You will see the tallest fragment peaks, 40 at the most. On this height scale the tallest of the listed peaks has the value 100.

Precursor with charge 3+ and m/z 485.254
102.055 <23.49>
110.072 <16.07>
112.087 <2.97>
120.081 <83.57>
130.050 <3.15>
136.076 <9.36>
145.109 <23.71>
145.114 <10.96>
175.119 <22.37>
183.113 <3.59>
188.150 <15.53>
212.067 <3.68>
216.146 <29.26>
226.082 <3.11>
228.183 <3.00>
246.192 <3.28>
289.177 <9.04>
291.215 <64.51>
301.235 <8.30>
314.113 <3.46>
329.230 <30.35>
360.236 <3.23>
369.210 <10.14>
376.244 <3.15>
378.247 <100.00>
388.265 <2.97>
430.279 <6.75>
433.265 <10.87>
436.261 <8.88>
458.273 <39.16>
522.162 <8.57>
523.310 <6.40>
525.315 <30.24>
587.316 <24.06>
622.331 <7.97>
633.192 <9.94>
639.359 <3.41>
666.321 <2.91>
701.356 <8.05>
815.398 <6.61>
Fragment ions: {"291.215": "y1 +K(itraq4)", "378.247": "y2 +S", "525.315": "y3 +F", "639.359": "y4 +N", "216.146": "b1 +(itraq4)-A", "329.230": "b2 +I", "458.273": "b3 +E", "587.316": "b4 +E", "701.356": "b5 +N", "815.398": "b6 +N", "360.236": "y2-H2O", "622.331": "y4-NH3", "188.150": "a1", "301.235": "a2", "430.279": "a3", "102.055": "imm E", "120.081": "imm F", "145.109": "cleaved tag"}
Putative peptide: (itraq4)-AIEENNNFSK(itraq4)
Confidence: 60%
Competing matches: (itraq4)-ALEENNNFSK(itraq4) - 35%
Neutral mass: 1452.740 Da

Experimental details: Derived from Mus musculus. Conditions of this sample: material: primary astrocytes; extract: singly phosphorylated peptides; fraction: 2. For digestion, trypsin was used. Measurements were performed with Q Exactive as the instrument.